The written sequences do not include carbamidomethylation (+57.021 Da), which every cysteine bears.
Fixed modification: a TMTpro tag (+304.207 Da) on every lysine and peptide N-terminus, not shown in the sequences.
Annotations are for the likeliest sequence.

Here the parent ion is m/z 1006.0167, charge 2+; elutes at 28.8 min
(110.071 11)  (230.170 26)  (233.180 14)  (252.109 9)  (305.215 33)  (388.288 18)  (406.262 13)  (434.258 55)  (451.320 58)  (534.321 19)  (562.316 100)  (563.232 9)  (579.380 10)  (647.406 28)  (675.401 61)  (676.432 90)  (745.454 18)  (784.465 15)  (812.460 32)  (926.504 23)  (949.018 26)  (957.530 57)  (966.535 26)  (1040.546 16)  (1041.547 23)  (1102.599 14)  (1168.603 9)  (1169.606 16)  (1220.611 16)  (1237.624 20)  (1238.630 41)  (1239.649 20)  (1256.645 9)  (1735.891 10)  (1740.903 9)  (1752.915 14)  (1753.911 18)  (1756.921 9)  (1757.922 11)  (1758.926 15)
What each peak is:
451.320 y1
579.380 y2
676.432 y3
434.258 b1
562.316 b2
675.401 b3
812.460 b4
926.504 b5
1040.546 b6
1168.603 b7
745.454 y4-98
1237.624 b8-98
406.262 a1
534.321 a2
647.406 a3
784.465 a4
252.109 int. HN
110.071 Imm-H
305.215 tag ion
Proposed peptide: EQIHNNQS[Phospho]PQK
Estimated confidence: confident
Mods: phosphorylation on S8
Precursor error: +0.4 ppm
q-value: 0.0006
Order not fixed by the main ion series: none

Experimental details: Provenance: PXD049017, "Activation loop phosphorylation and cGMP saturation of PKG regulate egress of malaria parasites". The sample was taken from Plasmodium falciparum 3D7. Conditions of this sample: strain: 3D7; material: schizonts; treatment: compound 2 for 2 h then washout for 15 min; extract: phosphopeptides (SMOAC TiO2 and Fe-NTA), high pH reversed-phase fraction; tmt mix: PKG-GFP control, pkg T695A and pkg T695E lines (rapamycin treated), 3 biological x 2 technical replicates; fraction: 4. Peptides were produced with trypsin as the protease. Run on Orbitrap Eclipse, fragmented with HCD.